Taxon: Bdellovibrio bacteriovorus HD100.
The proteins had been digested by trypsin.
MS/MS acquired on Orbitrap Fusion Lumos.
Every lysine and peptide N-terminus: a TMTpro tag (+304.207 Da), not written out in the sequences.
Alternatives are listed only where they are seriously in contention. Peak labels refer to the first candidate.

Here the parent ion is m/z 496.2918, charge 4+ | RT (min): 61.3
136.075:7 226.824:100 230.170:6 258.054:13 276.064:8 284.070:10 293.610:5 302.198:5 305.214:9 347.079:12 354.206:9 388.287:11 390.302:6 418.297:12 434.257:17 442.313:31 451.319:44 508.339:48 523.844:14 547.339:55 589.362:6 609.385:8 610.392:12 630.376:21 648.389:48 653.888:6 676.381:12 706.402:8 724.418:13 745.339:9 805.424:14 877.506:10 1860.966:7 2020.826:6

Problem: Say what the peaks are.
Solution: 136.075 [Y immonium]; 305.214 [intact tag]; 434.257 [b1]; 442.313 [y2++]; 451.319 [y1]; 523.844 [y3++]; 547.339 [b2]; 589.362 [y4++]; 648.389 [a3]; 653.888 [y5++]; 676.381 [b3]; 805.424 [b4]

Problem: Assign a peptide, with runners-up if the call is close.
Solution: ELEEMYKK (very strong)